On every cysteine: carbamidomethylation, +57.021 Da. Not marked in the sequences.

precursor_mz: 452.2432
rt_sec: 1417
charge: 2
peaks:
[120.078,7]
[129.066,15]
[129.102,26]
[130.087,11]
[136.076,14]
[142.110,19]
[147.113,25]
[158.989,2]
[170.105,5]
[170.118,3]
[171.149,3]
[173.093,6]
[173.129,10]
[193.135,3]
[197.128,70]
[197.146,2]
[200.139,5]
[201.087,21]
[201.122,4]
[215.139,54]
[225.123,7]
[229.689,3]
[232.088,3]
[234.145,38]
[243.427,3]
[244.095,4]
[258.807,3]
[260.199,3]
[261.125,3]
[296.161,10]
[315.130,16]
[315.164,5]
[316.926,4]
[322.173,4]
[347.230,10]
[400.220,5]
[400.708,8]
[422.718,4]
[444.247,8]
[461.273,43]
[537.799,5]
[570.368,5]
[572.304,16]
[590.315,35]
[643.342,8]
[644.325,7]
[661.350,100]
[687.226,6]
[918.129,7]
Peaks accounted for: 129.10 (y1-H2O+) | 130.09 (y1-NH3+) | 147.11 (y1+) | 173.09 (AE-CO internal) | 173.13 (LS-CO internal) | 201.09 (AE internal) | 201.12 (LS internal) | 215.14 (a2+) | 225.12 (b2-H2O+) | 234.15 (y2+) | 244.10 (EN internal) | 296.16 (b3-H2O+) | 315.13 (AEN internal) | 315.16 (NLS internal) | 322.17 (y6-H2O++) | 347.23 (y3+) | 444.25 (y4-NH3+) | 461.27 (y4+) | 572.30 (y5-H2O+) | 590.32 (y5+) | 643.34 (y6-H2O+) | 644.33 (y6-NH3+) | 661.35 (y6+)
Putative peptide: EIAENLSK
ID confidence: firm, 99%
Elemental formula: C38H66N10O15 | Calculated monoisotopic mass: 902.4709 Da | Error: +1.0 ppm | Matched intensity: 69% | Bond coverage: 6 of 7 | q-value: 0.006 | Protein match: Prohibitin (PF3D7_0829200, Q8IBC3) | Location: 245-252 | Protein's organism: Plasmodium falciparum | Order not shown by the fragments: E1-I2

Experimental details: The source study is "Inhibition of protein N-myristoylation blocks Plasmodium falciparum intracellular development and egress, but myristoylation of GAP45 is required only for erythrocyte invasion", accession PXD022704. The sample comes from Plasmodium falciparum 3D7. Sample details: strain: 3D7; material: schizont-stage parasites (saponin-lysed infected erythrocytes); treatment: vehicle (DMSO); time: 11 hours labelling, 34 to 45 hours post-invasion; medium: RPMI 1640 with Albumax II; extract: YnMyr-labelled proteins, neutravidin enriched. Protein cleavage by trypsin. Mass spectrometer: Q Exactive.